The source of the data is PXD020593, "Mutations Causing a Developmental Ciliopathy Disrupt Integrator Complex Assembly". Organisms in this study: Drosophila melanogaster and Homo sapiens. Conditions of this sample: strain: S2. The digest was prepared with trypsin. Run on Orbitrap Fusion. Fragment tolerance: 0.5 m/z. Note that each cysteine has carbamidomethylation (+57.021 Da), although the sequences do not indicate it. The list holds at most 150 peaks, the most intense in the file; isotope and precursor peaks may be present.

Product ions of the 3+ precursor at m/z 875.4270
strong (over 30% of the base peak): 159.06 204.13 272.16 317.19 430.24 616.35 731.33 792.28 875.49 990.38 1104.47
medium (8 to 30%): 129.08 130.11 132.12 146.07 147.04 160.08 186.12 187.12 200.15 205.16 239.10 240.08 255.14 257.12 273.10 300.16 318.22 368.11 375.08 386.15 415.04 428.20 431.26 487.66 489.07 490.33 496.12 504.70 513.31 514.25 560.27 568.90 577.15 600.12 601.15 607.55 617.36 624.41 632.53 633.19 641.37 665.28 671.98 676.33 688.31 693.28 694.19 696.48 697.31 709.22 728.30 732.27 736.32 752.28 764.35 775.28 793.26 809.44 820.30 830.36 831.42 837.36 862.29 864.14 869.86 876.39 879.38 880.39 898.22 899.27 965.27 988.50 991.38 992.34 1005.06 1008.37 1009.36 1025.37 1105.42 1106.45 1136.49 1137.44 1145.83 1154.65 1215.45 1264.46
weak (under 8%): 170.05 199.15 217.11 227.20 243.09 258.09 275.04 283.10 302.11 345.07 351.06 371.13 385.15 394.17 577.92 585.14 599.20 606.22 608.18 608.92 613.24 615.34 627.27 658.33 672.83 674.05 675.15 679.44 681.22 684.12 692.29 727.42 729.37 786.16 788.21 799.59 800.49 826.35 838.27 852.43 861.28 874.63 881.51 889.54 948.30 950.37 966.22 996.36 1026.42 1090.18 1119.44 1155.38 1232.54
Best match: WLQQHVSEQQQQNCVDWLLGK [99%]
Theoretical neutral mass: 2623.2602 Da
Precursor mass error: -0.4 ppm
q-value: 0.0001
Species: Drosophila melanogaster
Measured neutral mass: 2623.259 Da
Annotated peaks: 147.04 = y1+ | 204.13 = y2+ | 317.19 = y3+ | 430.24 = y4+ | 616.35 = y5+ | 731.33 = y6+ | 830.36 = y7+ | 990.38 = y8+ | 1104.47 = y9+ | 1232.54 = y10+ | 300.16 = b2+ | 428.20 = b3+ | 693.28 = b5+ | 792.28 = b6+ | 879.38 = b7+ | 1008.37 = b8+ | 504.70 = b8++ | 1136.49 = b9+ | 568.90 = b9++ | 1264.46 = b10+ | 697.31 = b11++ | 1005.06 = b16++ | 129.08 = y1-H2O+ | 775.28 = b6-NH3+ | 1119.44 = b9-NH3+ | 272.16 = a2+ | 665.28 = a5+ | 764.35 = a6+ | 159.06 = immonium W | 431.26 = y4+ 13C | 617.36 = y5+ 13C | 694.19 = b5+ 13C | 732.27 = y6+ 13C | 793.26 = b6+ 13C | 831.42 = y7+ 13C | 1105.42 = y9+ 13C | 1137.44 = b9+ 13C